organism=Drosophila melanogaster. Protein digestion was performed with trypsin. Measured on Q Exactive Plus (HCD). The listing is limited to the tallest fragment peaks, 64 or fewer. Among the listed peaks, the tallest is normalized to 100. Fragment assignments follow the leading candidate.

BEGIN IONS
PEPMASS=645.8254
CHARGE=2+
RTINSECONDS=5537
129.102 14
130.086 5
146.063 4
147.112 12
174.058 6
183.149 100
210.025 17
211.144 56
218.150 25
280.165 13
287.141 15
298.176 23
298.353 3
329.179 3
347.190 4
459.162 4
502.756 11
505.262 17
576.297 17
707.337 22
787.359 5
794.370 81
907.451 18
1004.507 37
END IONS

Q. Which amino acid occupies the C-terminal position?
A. Lysine, symbol K.

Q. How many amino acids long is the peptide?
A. It contains 12 residues.

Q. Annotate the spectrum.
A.
129.10,y1-H2O+
130.09,y1-NH3+
146.06,a1+
147.11,y1+
174.06,b1+
183.15,int. LP-CO
211.14,int. LP
218.15,y2+
280.17,int. PLS-H2O
287.14,b2+
298.18,int. PLS
329.18,y3-H2O+
347.19,y3+
502.76,y10++
505.26,y5+
576.30,y6+
707.34,y7+
794.37,y8+
907.45,y9+
1004.51,y10+

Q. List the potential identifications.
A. (+42.01)-MLPLSMASAEAK
Probability: 99%
Close rivals: none close

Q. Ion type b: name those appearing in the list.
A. b1 and b2.

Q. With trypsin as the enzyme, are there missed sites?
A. It has none.

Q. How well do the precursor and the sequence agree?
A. That is an error of +0.2 ppm, since the calculated m/z is 645.8252.

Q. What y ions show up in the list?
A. y1, y2, y3, y5, y6, y7, y8, y9 and y10.